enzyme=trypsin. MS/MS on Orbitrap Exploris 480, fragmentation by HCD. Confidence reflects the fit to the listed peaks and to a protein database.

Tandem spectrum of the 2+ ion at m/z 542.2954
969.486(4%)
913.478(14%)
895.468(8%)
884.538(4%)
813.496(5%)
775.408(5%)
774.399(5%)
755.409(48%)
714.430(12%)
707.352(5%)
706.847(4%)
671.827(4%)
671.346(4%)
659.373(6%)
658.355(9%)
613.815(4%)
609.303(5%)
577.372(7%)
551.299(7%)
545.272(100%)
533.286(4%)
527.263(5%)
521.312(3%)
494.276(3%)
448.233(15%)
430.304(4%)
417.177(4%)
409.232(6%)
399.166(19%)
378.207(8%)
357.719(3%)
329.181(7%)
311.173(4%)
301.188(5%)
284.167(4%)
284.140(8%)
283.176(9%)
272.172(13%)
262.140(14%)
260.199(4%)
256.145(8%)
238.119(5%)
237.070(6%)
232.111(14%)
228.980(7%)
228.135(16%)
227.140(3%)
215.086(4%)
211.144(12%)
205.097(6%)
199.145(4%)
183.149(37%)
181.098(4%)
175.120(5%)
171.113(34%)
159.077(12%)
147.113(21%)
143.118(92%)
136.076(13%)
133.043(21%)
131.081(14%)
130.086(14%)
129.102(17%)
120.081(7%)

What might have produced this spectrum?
{"GLGTPLPWDK": "99%"}

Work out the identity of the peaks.
y1 (147.113), y2 (262.140), y4 (545.272), y5 (658.355), y6 (755.409), y6^2 (378.207), y8 (913.478), b2 (171.113), b3 (228.135), b4 (329.181), y1-H2O (129.102), y1-NH3 (130.086), y4-H2O (527.263), y8-H2O (895.468), y8-H2O^2 (448.233), b4-H2O (311.173), b6-H2O (521.312), a2 (143.118), a4 (301.188), prec-H2O^2 (533.286), int(GT-CO) (131.081), int(GT) (159.077), int(PL-CO) (183.149), int(PL) (211.144), int(PW-CO) (256.145), int(PW) (284.140), int(PWD) (399.166), int(PLPW) (494.276), int(PLPWD) (609.303)